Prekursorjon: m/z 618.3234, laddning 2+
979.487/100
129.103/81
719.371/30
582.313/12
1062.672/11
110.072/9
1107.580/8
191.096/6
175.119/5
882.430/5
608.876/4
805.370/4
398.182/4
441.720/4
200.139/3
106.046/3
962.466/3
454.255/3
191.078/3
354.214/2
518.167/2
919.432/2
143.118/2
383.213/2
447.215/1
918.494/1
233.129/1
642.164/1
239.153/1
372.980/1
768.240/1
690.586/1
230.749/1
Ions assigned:
* 175.119 = y1
* 383.213 = y3
* 454.255 = y4
* 582.313 = y5
* 719.371 = y6
* 882.430 = y7
* 441.720 = y7 2+
* 979.487 = y8
* 1107.580 = y9
* 354.214 = b4
* 962.466 = y8-NH3
* 239.153 = b3-H2O
* 200.139 = int. AK
* 398.182 = int. PYH
* 110.072 = Imm-H
Top hit: GAKPYHQAHAR, probability 99%
Chemical formula: C54H82N20O14 | Calculated monoisotopic mass: 1234.6319 Da | Mass error: +0.3 ppm | Explained intensity: 60% | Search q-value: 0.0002 | Precursor neutral mass: 1234.632 Da

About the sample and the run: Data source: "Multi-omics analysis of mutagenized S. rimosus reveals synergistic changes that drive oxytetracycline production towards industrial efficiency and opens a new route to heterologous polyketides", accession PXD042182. Species of origin: Streptomyces rimosus subsp. rimosus. The sample: material: cells. Digestion enzyme: trypsin. Measurements were performed with Q Exactive HF as the instrument. Peaks come from MaxQuant's processed lists, in which most multiply charged fragments are given as 1+.